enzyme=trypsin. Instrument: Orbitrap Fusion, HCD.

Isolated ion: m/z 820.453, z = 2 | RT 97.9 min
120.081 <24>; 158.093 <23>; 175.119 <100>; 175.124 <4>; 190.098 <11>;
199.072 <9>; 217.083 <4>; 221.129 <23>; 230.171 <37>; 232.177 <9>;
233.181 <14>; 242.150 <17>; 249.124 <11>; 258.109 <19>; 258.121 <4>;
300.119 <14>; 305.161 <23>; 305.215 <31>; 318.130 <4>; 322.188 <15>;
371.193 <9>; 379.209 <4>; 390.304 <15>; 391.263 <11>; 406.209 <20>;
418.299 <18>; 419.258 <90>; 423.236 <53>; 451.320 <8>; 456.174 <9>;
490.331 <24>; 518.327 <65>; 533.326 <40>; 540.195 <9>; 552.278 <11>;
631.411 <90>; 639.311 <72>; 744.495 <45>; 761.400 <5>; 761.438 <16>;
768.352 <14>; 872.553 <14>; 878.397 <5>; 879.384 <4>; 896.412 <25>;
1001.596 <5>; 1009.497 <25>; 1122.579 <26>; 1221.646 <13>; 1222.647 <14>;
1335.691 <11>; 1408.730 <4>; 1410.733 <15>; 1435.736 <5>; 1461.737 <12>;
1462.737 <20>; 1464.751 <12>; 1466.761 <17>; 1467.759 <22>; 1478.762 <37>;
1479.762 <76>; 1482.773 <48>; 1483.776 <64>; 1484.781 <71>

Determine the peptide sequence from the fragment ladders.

A neutral mass of 1638.891 Da follows from the precursor at m/z 820.453 with charge 2+.

y series read C-terminus first; origin at water plus a proton (19.018):
y1 175.119: +156.101 = R
y2 322.188: +147.069 = F
y3 423.236: +101.048 = T
y4 552.278: +129.042 = E
y5 639.311: +87.033 = S
y6 768.352: +129.041 = E
y7 896.412: +128.060 = Q
y8 1009.497: +113.085 = L/I
y9 1122.579: +113.082 = L/I
y10 1221.646: +99.067 = V
Last y ion to whole peptide (MH+): 418.25 = N with the terminal +304.21

Here is the b series, read from the N-terminus and starting from a proton (1.007):
b1 419.258: +418.251 = N with the terminal +304.21
b2 518.327: +99.069 = V
b3 631.411: +113.084 = L/I
b4 744.495: +113.084 = L/I
b5 872.553: +128.058 = Q
b6 1001.596: +129.043 = E

Record: peptide (tmtpro)-NVLIQESETFR, matched; mass 1638.890 Da, calculated. The ladders do not distinguish L from I.

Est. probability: 99%
Peak identities: 120.081 immonium F; 158.093 y1-NH3; 175.119 y1; 199.072 int. ES-H2O; 217.083 int. ES; 221.129 int. TF-CO; 242.150 int. IQ; 249.124 int. TF; 258.109 int. QE; 300.119 int. SET-H2O; 305.161 y2-NH3; 305.215 cleaved tag; 318.130 int. SET; 322.188 y2; 371.193 int. IQE; 391.263 a1; 406.209 y3-NH3; 419.258 b1; 423.236 y3; 490.331 a2; 518.327 b2; 552.278 y4; 631.411 b3; 639.311 y5; 744.495 b4; 768.352 y6; 872.553 b5; 878.397 y7-H2O; 879.384 y7-NH3; 896.412 y7; 1001.596 b6; 1009.497 y8; 1122.579 y9; 1221.646 y10; 1222.647 y10 13C